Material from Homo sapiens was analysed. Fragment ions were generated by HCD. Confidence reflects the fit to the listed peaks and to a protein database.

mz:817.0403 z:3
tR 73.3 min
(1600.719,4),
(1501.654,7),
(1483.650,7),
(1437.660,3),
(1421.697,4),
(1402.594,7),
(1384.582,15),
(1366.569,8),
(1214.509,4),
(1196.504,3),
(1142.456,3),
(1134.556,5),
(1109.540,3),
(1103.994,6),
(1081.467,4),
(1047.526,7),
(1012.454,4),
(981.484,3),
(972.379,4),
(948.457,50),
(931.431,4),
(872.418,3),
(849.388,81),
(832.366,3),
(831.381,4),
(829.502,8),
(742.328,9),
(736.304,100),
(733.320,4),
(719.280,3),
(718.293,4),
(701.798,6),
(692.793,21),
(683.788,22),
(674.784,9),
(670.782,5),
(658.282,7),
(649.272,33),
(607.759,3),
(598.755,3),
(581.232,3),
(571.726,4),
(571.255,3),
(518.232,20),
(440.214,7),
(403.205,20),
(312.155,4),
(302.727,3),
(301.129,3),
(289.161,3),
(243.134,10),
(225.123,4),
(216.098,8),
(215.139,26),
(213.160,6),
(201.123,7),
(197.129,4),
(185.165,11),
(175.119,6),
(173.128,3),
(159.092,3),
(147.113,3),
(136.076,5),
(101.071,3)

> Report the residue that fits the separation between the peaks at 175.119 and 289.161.
The step is 114.042; asparagine (N) has residue mass 114.043 and matches it.

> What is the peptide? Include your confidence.
#1 ELSQMQSHASDTSVVLSMDNNR (0.99)

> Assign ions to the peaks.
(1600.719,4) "b15+",
(1501.654,7) "b14+",
(1483.650,7) "b14-H2O+",
(1437.660,3) "y13+",
(1421.697,4) "?",
(1402.594,7) "b13+",
(1384.582,15) "b13-H2O+",
(1366.569,8) "?",
(1214.509,4) "b11+",
(1196.504,3) "b11-H2O+",
(1142.456,3) "?",
(1134.556,5) "y10+",
(1109.540,3) "?",
(1103.994,6) "y20++",
(1081.467,4) "b10-H2O+",
(1047.526,7) "y9+",
(1012.454,4) "b9+",
(981.484,3) "?",
(972.379,4) "?",
(948.457,50) "y8+",
(931.431,4) "y8-NH3+",
(872.418,3) "?",
(849.388,81) "y7+",
(832.366,3) "y7-NH3+",
(831.381,4) "y7-H2O+",
(829.502,8) "?",
(742.328,9) "b14-H2O++",
(736.304,100) "y6+",
(733.320,4) "?",
(719.280,3) "y6-NH3+",
(718.293,4) "y6-H2O+",
(701.798,6) "b13++",
(692.793,21) "b13-H2O++",
(683.788,22) "?",
(674.784,9) "?",
(670.782,5) "?",
(658.282,7) "b12++",
(649.272,33) "y5+",
(607.759,3) "b11++",
(598.755,3) "b11-H2O++",
(581.232,3) "?",
(571.726,4) "?",
(571.255,3) "b5-H2O+",
(518.232,20) "y4+",
(440.214,7) "b4-H2O+",
(403.205,20) "y3+",
(312.155,4) "b3-H2O+",
(302.727,3) "?",
(301.129,3) "?",
(289.161,3) "y2+",
(243.134,10) "b2+",
(225.123,4) "b2-H2O+",
(216.098,8) "internal SQ",
(215.139,26) "a2+",
(213.160,6) "internal VL",
(201.123,7) "internal LS",
(197.129,4) "?",
(185.165,11) "internal VL-CO",
(175.119,6) "y1+",
(173.128,3) "internal LS-CO",
(159.092,3) "?",
(147.113,3) "?",
(136.076,5) "?",
(101.071,3) "Imm-Q"

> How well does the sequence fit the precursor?
Calculated m/z: 817.0409; error: -0.8 ppm.

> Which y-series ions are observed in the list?
y1, y2, y3, y4, y5, y6, y7, y8, y9, y10, y13 and y20.

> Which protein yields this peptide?
Keratin, type II cytoskeletal 2 oral (KRT76, Q01546), residues 325 to 346.